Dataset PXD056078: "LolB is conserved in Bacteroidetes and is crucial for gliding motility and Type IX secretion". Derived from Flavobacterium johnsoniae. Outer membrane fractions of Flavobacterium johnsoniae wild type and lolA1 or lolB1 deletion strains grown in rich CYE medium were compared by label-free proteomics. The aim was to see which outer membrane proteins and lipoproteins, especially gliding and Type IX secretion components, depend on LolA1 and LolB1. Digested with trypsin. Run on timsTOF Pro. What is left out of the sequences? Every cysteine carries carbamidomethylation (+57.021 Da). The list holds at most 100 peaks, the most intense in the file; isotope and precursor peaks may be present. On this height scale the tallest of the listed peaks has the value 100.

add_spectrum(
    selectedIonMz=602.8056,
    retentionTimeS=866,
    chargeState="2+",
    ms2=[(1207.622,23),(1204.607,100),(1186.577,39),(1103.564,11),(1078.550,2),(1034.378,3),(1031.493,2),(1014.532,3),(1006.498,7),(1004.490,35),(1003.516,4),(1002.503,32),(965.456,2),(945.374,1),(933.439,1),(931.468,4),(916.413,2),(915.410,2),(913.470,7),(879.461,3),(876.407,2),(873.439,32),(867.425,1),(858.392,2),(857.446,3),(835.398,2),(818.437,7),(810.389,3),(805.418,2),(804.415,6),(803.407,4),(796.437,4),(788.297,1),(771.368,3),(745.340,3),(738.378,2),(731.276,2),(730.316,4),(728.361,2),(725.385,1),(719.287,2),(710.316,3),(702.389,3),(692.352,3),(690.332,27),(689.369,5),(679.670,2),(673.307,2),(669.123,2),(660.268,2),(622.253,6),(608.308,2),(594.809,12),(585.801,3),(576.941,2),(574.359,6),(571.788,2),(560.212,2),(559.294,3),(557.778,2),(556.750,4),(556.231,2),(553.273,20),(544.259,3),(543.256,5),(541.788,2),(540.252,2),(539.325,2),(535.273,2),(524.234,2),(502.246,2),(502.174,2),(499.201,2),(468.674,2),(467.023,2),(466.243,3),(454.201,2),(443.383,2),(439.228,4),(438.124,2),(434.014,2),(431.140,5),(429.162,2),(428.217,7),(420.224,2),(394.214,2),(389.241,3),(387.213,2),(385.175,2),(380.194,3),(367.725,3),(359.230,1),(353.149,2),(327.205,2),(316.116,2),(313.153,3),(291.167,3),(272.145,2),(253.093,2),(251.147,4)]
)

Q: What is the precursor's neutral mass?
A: Result 1203.597 Da; calc: (m/z − 1.00728) × 2.

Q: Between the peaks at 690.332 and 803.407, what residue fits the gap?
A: The residue mass of leucine or isoleucine (L/I) is 113.084, which matches the gap of 113.075.

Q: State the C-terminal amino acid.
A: Arginine, i.e. R.

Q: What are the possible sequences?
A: TTAQIHTNYR
Confidence: secure

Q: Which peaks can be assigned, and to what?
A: y4 = 553.273; y5 = 690.332; y6 = 803.407; y7 = 931.468; y7++ = 466.243; y8 = 1002.503; y9 = 1103.564; b8 = 867.425; y4-H2O = 535.273; y5-NH3 = 673.307; y7-H2O = 913.470; b4-NH3 = 385.175; precursor = 1204.607

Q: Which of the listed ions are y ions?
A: y4, y5, y6, y7, y8 and y9.

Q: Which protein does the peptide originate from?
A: Outer membrane protein beta-barrel domain-containing protein (BKM63_07515, A0A1J7CAI1), residues 253 to 262.

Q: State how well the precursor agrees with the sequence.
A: By calculation the m/z is 602.8071, which means an error of -2.5 ppm.

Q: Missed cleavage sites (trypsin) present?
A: No missed sites.